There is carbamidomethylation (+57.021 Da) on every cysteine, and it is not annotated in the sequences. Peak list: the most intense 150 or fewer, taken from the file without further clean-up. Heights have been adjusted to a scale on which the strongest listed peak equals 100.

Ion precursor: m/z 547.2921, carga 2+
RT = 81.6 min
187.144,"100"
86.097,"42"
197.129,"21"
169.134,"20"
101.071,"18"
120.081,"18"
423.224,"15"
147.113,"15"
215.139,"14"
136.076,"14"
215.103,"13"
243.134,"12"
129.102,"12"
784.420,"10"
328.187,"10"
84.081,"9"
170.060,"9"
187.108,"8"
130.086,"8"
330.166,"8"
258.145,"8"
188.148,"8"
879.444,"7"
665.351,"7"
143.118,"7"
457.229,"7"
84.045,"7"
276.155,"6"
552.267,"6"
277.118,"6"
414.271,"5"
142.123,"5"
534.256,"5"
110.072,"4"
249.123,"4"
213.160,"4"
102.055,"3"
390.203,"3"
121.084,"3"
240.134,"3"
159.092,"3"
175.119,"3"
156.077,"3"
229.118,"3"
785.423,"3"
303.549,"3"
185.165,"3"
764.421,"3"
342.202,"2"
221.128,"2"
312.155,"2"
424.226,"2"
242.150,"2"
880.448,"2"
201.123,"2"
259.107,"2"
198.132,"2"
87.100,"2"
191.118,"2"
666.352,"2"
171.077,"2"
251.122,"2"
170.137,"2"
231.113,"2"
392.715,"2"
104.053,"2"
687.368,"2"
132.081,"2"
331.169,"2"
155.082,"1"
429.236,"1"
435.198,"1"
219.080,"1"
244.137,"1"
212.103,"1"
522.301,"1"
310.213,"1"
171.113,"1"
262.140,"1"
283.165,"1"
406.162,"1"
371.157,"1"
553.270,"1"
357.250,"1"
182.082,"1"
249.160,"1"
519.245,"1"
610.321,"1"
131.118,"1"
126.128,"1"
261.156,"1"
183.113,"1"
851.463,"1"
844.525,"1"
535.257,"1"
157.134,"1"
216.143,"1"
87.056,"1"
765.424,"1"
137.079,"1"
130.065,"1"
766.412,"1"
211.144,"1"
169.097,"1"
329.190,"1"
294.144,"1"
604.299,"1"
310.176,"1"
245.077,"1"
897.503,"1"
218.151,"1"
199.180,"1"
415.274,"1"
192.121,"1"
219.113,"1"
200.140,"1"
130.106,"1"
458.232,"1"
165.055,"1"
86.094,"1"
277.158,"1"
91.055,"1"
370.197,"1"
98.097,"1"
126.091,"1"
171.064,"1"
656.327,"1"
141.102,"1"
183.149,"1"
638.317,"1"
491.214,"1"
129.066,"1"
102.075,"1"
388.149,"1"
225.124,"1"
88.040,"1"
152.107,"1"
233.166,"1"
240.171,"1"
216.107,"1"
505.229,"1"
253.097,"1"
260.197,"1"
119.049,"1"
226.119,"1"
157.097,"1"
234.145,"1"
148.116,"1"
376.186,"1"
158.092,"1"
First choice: TLDVLEFEK
Chance of being right: 0.99
Other candidates: none close
Modifications: none; Monoisotopic mass: 1092.5703 Da; Precursor mass error: -0.6 ppm; From protein: Endonuclease MutS2 (mutS2, P65495); Protein positions: 5-13; Observed mass: 1092.570 Da; Stretches of unproven order: T1-L2
Peak identities: imm. E-H2O at 84.045, imm. K-NH3 at 84.081, imm. L/I at 86.097, imm. L/I isotope at 87.100, imm. D at 88.040, imm. E at 102.055, imm. F at 120.081, imm. F isotope at 121.084, y1-H2O at 129.102, y1-NH3 at 130.086, y1-H2O isotope at 130.106, y1 at 147.113, y1 isotope at 148.116, internal-VL-CO at 185.165, internal-DV-CO at 187.108, a2 at 187.144, a2 isotope at 188.148, b2-H2O at 197.129, b2-H2O isotope at 198.132, internal-LD-CO at 201.123, internal-VL at 213.160, internal-DV at 215.103, b2 at 215.139, internal-DV isotope at 216.107, b2 isotope at 216.143, internal-LE-H2O at 225.124, internal-LD at 229.118, internal-LE at 243.134, internal-LE isotope at 244.137, internal-EF-CO at 249.123, y2-H2O at 258.145, internal-EF-H2O at 259.107, y2 at 276.155, internal-EF at 277.118, y2 isotope at 277.158, b3-H2O at 312.155, internal-LDV at 328.187, internal-LDV isotope at 329.190, b3 at 330.166, b3 isotope at 331.169, internal-VLE at 342.202, internal-EFE-H2O at 388.149, internal-LEF at 390.203, internal-EFE at 406.162, y3 at 423.224, y3 isotope at 424.226, b4 at 429.236, internal-DVLE at 457.229, internal-DVLE isotope at 458.232, internal-LEFE at 519.245, y4-H2O at 534.256, y4-H2O isotope at 535.257, y4 at 552.267, y4 isotope at 553.270, y5 at 665.351, y5 isotope at 666.352, y6 at 764.421, y6 isotope at 765.424, y7 at 879.444, y7 isotope at 880.448

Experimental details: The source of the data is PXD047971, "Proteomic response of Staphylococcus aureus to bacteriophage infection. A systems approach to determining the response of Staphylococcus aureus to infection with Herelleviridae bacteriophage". The analysed material came from Staphylococcus aureus. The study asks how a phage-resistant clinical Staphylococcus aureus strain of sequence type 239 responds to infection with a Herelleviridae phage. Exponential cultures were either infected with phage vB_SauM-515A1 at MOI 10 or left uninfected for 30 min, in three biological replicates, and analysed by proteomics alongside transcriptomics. Sample conditions: strain: SA191REV (sequence type 239); material: cells; medium: LB. Digestion protease: trypsin. Analysis was carried out on Q Exactive HF.